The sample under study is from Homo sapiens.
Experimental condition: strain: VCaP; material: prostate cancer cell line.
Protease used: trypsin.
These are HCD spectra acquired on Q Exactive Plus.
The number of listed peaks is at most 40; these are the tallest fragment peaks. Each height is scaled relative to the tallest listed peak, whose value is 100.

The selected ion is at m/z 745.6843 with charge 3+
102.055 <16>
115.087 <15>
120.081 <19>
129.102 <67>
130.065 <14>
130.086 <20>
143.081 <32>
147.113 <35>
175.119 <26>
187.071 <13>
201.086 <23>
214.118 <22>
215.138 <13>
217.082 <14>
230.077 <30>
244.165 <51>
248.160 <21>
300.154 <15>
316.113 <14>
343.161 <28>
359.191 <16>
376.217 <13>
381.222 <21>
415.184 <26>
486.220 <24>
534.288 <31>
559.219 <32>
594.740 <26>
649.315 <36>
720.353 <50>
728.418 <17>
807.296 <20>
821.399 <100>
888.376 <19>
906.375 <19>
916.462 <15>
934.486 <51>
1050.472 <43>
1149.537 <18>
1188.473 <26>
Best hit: NDGKNQDTEDALLTADSAQTK (0.99)
PTMs: none | Molecular formula: C89H147N27O40 | Mass error: +0.5 ppm | Share of listed intensity explained: 59% | Bond coverage: 11 of 20 | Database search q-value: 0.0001 | Source protein: Zinc finger protein 217 (ZNF217, O75362) | Species: Homo sapiens | Order not fixed by the main ion series: N1-D2, G3-D10, S17-A18
Annotation: 821.399 -> y8; 129.102 -> y1-H2O; 934.486 -> y9; 720.353 -> y7; 649.315 -> y6; 147.113 -> y1; 559.219 -> b10 2+; 534.288 -> y5; 230.077 -> b2; 594.740 -> b11 2+; 1188.473 -> b11; 248.160 -> y2; 130.086 -> y1-NH3; 102.055 -> E immonium; 359.191 -> y3-NH3; 300.154 -> internal-DAL; 316.113 -> internal-EDA; 217.082 -> internal-DT; 376.217 -> y3; 215.138 -> internal-LT; 187.071 -> internal-DA